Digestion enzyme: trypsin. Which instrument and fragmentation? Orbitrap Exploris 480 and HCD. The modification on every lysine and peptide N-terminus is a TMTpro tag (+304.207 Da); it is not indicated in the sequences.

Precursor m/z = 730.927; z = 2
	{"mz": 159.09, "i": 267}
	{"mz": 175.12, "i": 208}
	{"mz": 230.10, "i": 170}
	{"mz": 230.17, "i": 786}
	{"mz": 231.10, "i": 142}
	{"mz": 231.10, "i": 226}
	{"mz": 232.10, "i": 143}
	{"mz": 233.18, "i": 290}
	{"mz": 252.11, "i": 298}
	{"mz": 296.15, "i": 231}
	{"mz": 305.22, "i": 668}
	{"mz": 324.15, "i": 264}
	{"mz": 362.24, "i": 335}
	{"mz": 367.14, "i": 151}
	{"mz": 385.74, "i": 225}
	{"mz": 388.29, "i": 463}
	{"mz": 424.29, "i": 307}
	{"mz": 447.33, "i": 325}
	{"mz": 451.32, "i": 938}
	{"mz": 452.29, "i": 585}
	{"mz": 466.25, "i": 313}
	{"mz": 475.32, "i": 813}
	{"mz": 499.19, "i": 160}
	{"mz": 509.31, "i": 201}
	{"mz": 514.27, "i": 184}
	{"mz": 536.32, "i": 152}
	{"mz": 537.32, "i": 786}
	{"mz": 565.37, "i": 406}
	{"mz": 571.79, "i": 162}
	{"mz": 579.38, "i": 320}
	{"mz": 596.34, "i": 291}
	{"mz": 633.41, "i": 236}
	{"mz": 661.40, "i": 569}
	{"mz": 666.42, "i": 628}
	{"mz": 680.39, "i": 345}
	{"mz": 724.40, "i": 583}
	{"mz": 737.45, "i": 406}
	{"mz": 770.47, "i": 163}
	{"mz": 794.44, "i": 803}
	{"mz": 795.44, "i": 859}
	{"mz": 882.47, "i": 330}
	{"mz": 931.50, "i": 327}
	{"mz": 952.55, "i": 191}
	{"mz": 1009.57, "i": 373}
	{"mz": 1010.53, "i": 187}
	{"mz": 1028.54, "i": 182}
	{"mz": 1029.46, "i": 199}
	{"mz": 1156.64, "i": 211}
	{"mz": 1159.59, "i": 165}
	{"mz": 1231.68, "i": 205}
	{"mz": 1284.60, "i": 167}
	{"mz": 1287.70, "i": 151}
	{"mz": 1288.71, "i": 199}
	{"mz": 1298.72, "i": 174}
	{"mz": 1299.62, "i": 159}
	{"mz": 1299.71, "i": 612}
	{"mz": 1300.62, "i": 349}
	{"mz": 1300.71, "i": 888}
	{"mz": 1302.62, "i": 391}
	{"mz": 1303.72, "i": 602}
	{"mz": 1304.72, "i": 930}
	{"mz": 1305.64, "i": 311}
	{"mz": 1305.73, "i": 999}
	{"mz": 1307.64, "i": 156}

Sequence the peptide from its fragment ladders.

Neutral mass 1459.839 Da (precursor m/z 730.927, 2+).

Take water plus a proton (19.018) as the start and read the y series from the C-terminus:
y1 451.32: +432.30 = K(+304.21)
y2 579.38: +128.06 = Q
y3 666.42: +87.04 = S
y4 737.45: +71.03 = A
y6 952.55: +215.10 = a gap, perhaps N + T, or Q + S
y7 1009.57: +57.02 = G
Intact peptide (MH+) less the final y ion: 451.28 = F with the terminal +304.21

b series, read from the N-terminus, beginning at a proton (1.007):
b1 452.29: +451.28 = F with the terminal +304.21
b2 509.31: +57.02 = G
b3 596.34: +87.03 = S
b4 724.40: +128.06 = Q
b5 795.44: +71.04 = A
b6 882.47: +87.03 = S
b7 1010.53: +128.06 = Q
From the final b ion to the full peptide (MH+, water subtracted): 432.31 = K(+304.21)

The peptide FGSQASQK is the match, with a theoretical mass of 1459.828 Da.

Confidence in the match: 99%
Interpreted peaks:
305.22	whole tag
424.29	a1+
451.32	y1+
452.29	b1+
509.31	b2+
579.38	y2+
596.34	b3+
666.42	y3+
724.40	b4+
737.45	y4+
795.44	b5+
882.47	b6+
952.55	y6+
1009.57	y7+
1010.53	b7+